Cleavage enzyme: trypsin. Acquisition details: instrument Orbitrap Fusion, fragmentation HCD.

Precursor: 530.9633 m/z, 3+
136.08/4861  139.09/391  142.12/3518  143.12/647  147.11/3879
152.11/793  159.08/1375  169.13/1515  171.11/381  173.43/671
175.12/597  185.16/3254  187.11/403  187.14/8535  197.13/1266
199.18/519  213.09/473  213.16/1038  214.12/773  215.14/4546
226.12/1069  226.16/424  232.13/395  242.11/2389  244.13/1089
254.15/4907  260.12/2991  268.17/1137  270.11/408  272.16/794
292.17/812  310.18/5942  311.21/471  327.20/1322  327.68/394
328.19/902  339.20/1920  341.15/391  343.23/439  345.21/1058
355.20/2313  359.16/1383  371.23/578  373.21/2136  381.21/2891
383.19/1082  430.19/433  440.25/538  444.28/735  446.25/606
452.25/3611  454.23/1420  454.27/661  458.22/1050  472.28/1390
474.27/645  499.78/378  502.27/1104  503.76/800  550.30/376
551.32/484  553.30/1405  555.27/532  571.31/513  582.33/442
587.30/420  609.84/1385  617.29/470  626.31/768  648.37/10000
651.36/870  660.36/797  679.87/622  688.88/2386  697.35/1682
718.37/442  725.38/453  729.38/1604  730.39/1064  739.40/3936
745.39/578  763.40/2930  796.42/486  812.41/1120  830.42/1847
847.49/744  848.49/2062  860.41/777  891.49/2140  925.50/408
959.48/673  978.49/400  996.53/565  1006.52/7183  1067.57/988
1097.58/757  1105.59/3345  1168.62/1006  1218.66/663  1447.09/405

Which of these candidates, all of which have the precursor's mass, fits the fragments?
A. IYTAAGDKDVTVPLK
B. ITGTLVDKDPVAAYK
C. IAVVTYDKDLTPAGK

Answer: B
Match counts for b and y ions: 2 for A, 21 for B and 2 for C.

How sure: 0.99
Peaks accounted for: Imm-Y = 136.08, internal-VA-CO = 143.12, y1 = 147.11, internal-TG = 159.08, internal-VA = 171.11, internal-LV-CO = 185.16, a2 = 187.14, b2-H2O = 197.13, internal-DP = 213.09, internal-LV = 213.16, b2 = 215.14, internal-TGT-H2O = 242.11, internal-DK = 244.13, b3-H2O = 254.15, internal-TGT = 260.12, internal-PVA = 268.17, b3 = 272.16, y2-H2O = 292.17, y2 = 310.18, internal-LVD = 328.19, internal-PVAA = 339.20, a4 = 345.21, b4-H2O = 355.20, internal-DKD = 359.16, internal-GTLV = 371.23, b4 = 373.21, y3 = 381.21, internal-DPVA = 383.19, internal-KDPV = 440.25, y8 2+ = 446.25, y4 = 452.25, internal-VDKD = 458.22, internal-PVAAY = 502.27, y9 2+ = 503.76, y5 = 551.32, y10 2+ = 553.30, y11 2+ = 609.84, y6 = 648.37, y12-H2O 2+ = 651.36, y12 2+ = 660.36, y13-H2O 2+ = 679.87, y13 2+ = 688.88, y14-H2O 2+ = 730.39, y14 2+ = 739.40, y7-H2O = 745.39, y7 = 763.40, y8 = 891.49, b9-H2O = 925.50, y9 = 1006.52, y10 = 1105.59, y11 = 1218.66